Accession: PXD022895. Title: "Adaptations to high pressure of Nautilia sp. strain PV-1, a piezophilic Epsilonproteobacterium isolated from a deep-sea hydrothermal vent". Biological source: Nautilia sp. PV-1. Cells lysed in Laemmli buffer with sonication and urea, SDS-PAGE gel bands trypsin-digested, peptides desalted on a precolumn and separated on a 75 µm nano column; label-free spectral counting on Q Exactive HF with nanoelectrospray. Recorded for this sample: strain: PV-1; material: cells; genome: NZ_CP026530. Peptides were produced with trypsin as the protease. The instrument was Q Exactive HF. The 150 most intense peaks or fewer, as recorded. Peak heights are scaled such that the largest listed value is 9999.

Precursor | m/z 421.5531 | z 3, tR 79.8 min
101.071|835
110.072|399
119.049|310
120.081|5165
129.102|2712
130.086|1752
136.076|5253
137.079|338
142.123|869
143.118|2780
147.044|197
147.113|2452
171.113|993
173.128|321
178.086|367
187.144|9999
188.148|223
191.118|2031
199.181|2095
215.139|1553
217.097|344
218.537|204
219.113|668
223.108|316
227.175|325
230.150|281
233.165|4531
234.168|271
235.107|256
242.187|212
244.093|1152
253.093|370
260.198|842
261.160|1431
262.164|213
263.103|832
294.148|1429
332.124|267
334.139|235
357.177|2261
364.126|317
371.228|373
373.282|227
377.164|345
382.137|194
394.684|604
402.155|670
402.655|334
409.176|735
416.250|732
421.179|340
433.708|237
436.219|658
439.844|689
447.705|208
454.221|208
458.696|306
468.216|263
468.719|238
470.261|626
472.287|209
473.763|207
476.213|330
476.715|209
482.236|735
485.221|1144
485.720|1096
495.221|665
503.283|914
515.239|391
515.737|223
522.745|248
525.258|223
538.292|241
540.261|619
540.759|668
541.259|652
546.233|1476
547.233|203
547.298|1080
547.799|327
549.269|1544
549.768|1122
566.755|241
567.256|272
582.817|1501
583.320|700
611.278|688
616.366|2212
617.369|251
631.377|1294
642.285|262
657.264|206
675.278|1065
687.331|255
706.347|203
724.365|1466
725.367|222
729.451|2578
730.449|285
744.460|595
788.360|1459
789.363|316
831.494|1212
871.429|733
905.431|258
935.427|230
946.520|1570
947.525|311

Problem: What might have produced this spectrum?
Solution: TILFIEHDM[Oxidation]K
Confidence: confident, 99%
Other contenders: none

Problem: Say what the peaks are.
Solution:
a2: 187.14
Imm-F: 120.08
y1-H2O: 129.10
y1: 147.11
y1-NH3: 130.09
b2: 215.14
y4: 546.23
y6-CH4SO: 724.37
y6: 788.36
y2: 294.15
y5: 675.28
internal LFIE: 503.28
y3: 409.18
y4-CH4SO: 482.24
y7-CH4SO: 871.43
y5-CH4SO: 611.28
internal IEHD: 495.22
y7-CH4SO++: 436.22
y6++: 394.68
Imm-H: 110.07
internal EHD-H2O: 364.13
y6 isotope: 789.36
y2-CH4SO: 230.15
y7++: 468.22
y7++ isotope: 468.72
y7: 935.43
a2 isotope: 188.15
y6-CH4SO isotope: 725.37
y5-H2O: 657.26
y4 isotope: 547.23
internal EHD: 382.14

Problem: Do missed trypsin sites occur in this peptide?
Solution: No.